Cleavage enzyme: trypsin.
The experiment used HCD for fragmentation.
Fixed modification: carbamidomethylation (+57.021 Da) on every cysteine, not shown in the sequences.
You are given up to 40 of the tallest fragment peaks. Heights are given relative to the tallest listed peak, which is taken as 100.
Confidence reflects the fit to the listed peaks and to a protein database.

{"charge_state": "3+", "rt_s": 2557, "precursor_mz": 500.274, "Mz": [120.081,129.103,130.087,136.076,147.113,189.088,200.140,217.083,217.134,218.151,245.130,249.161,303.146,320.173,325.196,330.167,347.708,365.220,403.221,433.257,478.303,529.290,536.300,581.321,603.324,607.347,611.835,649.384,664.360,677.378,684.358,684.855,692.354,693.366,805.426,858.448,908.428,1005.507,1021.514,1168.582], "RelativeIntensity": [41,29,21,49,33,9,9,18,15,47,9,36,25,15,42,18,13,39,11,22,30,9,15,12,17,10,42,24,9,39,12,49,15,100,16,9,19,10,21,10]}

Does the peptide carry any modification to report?
No.

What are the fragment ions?
m/z 147.11: y1+
m/z 218.15: y2+
m/z 365.22: y3+
m/z 478.30: y4+
m/z 607.35: y5+
m/z 611.84: y10++
m/z 693.37: y11++
m/z 433.26: b3+
m/z 217.13: b3++
m/z 677.38: b5+
m/z 403.22: b6++
m/z 1021.51: b8+
m/z 129.10: y1-H2O+
m/z 130.09: y1-NH3+
m/z 200.14: y2-H2O+
m/z 603.32: y10-NH3++
m/z 684.36: y11-H2O++
m/z 684.86: y11-NH3++
m/z 249.16: a2+
m/z 649.38: a5+
m/z 189.09: int(SE-CO)
m/z 217.08: int(SE)
m/z 245.13: int(PF)
m/z 320.17: int(YR)
m/z 330.17: int(SEL)
m/z 529.29: int(RPFQ)
m/z 120.08: immonium F
m/z 136.08: immonium Y

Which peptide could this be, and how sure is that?
#1 LYRPFQSELFAK (0.99)